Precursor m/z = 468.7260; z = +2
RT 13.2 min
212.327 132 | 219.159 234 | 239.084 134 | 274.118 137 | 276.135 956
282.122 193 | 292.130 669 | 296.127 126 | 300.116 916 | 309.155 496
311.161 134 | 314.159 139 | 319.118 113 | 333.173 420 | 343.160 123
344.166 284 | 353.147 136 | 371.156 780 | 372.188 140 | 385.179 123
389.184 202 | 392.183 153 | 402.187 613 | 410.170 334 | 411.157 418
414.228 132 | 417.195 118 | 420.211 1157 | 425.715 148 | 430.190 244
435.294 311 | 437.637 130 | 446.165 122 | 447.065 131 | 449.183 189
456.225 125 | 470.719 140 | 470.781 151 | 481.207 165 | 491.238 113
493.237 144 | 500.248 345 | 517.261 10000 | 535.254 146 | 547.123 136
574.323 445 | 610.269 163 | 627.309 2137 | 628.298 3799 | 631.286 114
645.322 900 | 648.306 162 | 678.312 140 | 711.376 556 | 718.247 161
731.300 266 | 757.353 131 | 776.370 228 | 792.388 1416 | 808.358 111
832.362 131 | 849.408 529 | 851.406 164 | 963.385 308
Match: SGFQPSDAK (prob. 99%)
PTMs: none | Formula: C40H61N11O15 | Theoretical neutral mass: 935.4349 Da | Explained intensity: 70% | Specificity: one end was not made by the enzyme | Order not shown by the fragments: D7-K9
Peaks accounted for: 333.173 is y3, 420.211 is y4, 517.261 is y5, 645.322 is y6, 792.388 is y7, 849.408 is y8, 292.130 is b3, 627.309 is y6-18, 628.298 is y6-17, 314.159 is y6-18^2, 274.118 is b3-18, 276.135 is FQ internal, 300.116 is PSD internal, 371.156 is PSDA internal

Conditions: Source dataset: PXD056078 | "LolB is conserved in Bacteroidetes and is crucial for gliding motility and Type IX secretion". Sample source (organism): Flavobacterium johnsoniae. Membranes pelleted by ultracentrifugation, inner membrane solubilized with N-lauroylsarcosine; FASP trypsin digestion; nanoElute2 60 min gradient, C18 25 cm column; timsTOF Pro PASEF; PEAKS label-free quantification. Digestion protease: trypsin. Instrument for these spectra: timsTOF Pro.